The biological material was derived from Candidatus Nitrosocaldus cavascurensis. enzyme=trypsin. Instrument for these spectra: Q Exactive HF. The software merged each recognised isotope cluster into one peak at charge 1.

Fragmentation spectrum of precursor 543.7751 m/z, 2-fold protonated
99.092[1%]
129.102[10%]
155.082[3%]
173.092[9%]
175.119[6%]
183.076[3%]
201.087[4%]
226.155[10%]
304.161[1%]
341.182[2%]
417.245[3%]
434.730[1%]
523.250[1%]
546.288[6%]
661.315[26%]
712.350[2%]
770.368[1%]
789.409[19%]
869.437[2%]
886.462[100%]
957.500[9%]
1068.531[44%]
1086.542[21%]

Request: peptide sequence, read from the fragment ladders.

Neutral precursor mass: 1085.536 Da, from m/z 543.7751 at charge 2+.

y ladder from the C-terminus, baseline water + proton = 19.018:
y1 175.119: +156.101 = R
y2 304.161: +129.042 = E
y3 417.245: +113.084 = L/I
y4 546.288: +129.043 = E
y5 661.315: +115.027 = D
y6 789.409: +128.094 = K
y7 886.462: +97.053 = P
y8 957.500: +71.038 = A
From the last y ion up to MH+: 129.04 = E

The peptide EAPKDEIER is the match, with a theoretical mass of 1085.535 Da. Caveat: nothing in these steps tells L from I.

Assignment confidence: 99%
Labelled peaks: a2 173.092; y1 175.119; b2-H2O 183.076; b2 201.087; int. PK 226.155; y2 304.161; int. PKD 341.182; y3 417.245; y7-H2O^2 434.730; b5-H2O 523.250; y4 546.288; y5 661.315; int. PKDEIE 712.350; y6 789.409; y7-NH3 869.437; y7 886.462; y8 957.500; prec 1086.542